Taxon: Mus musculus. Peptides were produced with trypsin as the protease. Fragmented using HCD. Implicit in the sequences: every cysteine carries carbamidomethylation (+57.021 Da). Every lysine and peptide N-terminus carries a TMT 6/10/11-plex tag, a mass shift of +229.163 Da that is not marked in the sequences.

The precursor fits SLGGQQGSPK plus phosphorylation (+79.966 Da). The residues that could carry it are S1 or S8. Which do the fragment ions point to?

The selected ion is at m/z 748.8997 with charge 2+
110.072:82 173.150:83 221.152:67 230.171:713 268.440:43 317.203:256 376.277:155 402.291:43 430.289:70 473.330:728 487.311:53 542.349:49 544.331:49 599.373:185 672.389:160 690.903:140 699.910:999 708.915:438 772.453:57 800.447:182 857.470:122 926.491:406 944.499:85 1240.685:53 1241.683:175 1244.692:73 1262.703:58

The fragment evidence, b1 at 317.203, b5 at 672.389 and b6 at 800.447, agrees with S8 but not with S1. The modification is located at S8, i.e. SLGGQQGS(+79.97)PK.

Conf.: confident, 99%
Ions assigned: 699.910 -> prec-H3PO4(2+), 473.330 -> y2, 230.171 -> whole tag, 926.491 -> b8-H3PO4, 317.203 -> b1, 599.373 -> y4-H3PO4, 800.447 -> b6, 672.389 -> b5, 376.277 -> y1, 857.470 -> b7, 430.289 -> b2, 772.453 -> a6, 487.311 -> b3, 542.349 -> y3-H3PO4, 544.331 -> b4, 402.291 -> a2